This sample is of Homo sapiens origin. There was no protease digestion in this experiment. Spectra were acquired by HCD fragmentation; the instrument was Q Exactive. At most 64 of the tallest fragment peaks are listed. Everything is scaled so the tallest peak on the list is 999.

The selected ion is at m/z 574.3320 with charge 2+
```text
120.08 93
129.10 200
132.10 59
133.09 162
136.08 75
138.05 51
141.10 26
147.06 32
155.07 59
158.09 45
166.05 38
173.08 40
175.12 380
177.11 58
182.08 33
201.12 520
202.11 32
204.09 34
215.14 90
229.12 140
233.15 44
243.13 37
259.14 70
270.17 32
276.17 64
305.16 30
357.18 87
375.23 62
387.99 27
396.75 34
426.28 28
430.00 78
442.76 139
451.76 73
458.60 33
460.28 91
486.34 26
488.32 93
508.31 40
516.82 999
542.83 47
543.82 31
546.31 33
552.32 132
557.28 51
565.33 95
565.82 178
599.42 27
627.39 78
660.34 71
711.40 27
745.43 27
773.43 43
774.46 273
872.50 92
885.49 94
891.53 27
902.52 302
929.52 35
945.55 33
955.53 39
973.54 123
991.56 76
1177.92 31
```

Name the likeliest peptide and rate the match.
1) DIQFRLVTR, probability 99%

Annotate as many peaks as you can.
y8²⁺ 516.82 | a2 201.12 | y1 175.12 | y7-NH3 902.52 | y6-NH3 774.46 | prec-NH3²⁺ 565.82 | b2 229.12 | b8 973.54 | prec-H2O²⁺ 565.33 | y4 488.32 | F immonium 120.08 | b7 872.50 | y7²⁺ 460.28 | b3 357.18 | y5-NH3 627.39 | y7-NH3²⁺ 451.76 | b5 660.34 | y2-NH3 259.14 | y2 276.17 | y3 375.23 | y1-NH3 158.09 | b6 773.43 | b8-H2O 955.53 | a8 945.55 | a6 745.43

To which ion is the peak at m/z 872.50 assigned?
The m/z 872.50 peak is b7, meaning the first 7 residues (DIQFRLV), charge 1+.

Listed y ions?
y1, y2, y3, y4, y7 and y8.

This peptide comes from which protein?
Trifunctional enzyme subunit alpha, mitochondrial (HADHA, P40939), residues 672 to 680.